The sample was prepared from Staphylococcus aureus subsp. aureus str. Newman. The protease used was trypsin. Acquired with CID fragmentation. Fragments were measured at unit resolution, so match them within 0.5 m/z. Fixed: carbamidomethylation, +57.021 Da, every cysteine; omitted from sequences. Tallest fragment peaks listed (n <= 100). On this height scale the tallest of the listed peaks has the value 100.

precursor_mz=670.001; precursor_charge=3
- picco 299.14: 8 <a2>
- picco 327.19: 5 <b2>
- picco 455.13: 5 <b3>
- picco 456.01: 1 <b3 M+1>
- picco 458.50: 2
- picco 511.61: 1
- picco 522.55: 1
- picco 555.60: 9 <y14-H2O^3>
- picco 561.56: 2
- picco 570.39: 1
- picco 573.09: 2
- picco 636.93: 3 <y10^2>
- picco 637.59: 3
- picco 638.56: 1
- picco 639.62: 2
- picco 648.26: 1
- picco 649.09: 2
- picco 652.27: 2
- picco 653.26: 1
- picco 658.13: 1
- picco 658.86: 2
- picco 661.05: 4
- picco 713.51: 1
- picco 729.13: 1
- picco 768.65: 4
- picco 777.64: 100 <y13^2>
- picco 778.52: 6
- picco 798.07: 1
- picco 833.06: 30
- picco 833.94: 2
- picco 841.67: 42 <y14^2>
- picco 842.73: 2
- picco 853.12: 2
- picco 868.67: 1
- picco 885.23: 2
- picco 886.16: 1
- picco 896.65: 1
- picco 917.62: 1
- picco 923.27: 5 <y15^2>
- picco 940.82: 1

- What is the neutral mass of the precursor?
  That works out to 2006.981 Da: (m/z − 1.00728) × 3.

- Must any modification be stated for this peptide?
  Yes, namely a heavy SILAC label on K16.

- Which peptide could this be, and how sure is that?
  YYQPLAQTFQMPTHFK[Label:13C(6)15N(2)] (0.99)

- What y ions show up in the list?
  y10, y13, y14 and y15.

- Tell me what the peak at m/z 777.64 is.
  Assignment for m/z 777.64: y13^2, i.e. the last 13 residues (PLAQTFQMPTHFK), charge 2+.

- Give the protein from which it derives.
  Uncharacterized protein (NWMN_0984, A0A0H3KFR4), residues 233 to 248.